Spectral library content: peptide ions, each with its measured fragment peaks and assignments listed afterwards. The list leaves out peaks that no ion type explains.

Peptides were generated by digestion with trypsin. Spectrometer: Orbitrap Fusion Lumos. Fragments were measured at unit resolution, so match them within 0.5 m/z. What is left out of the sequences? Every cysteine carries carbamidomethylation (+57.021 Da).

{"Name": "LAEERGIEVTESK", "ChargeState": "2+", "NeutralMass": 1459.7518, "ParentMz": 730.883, "moz": [216.2, 234.2, 345.2, 363.2, 449.8, 464.3, 541.0, 550.0, 563.4, 574.5, 599.5, 639.1, 656.5, 674.5, 692.4, 722.1, 741.5, 769.4, 862.5, 870.5, 898.6, 969.6, 997.6, 1070.6, 1080.7, 1098.6, 1199.7, 1209.7, 1227.7, 1276.8, 1286.7, 1296.7, 1314.7], "relInt": [5, 27, 6, 6, 5, 15, 8, 6, 9, 19, 8, 5, 5, 9, 8, 40, 4, 9, 9, 5, 45, 6, 41, 7, 10, 28, 25, 4, 100, 5, 8, 7, 32], "ann": ["y2-H2O", "y2", "y3-H2O", "y3", "b8^2", "y4", "b10-H2O^2", "b10^2", "y5", "y10^2", "b5", "y11^2", "b6", "y12^2 or y6-H2O", "y6", "p-H2O^2", "a7", "b7", "y8", "a8", "b8", "a9", "b9", "a10", "b10-H2O", "b10", "a11", "b11-H2O", "b11", "y11", "a12", "b12-H2O", "b12"]}
ID confidence: 99%

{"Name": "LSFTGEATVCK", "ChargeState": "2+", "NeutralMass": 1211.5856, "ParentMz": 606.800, "moz": [173.2, 201.2, 307.2, 330.2, 406.3, 424.4, 449.4, 488.4, 497.9, 507.4, 541.3, 561.3, 578.4, 597.8, 688.4, 707.4, 746.4, 764.4, 847.4, 865.5, 994.5, 1012.5, 1081.6, 1099.6], "relInt": [10, 11, 19, 12, 9, 4, 5, 3, 13, 17, 11, 5, 23, 9, 6, 15, 5, 100, 7, 93, 7, 63, 11, 59], "ann": ["a2", "b2", "y2", "b3-H2O", "y3", "y8-H2O^2", "b4", "b5-H2O", "y9-H2O^2", "y4", "y10-H2O^2", "y5-NH3", "y5", "p-H2O^2", "b7-H2O", "y6", "y7-H2O", "y7", "y8-H2O", "y8", "y9-H2O", "y9", "y10-H2O", "y10"]}
ID confidence: 99%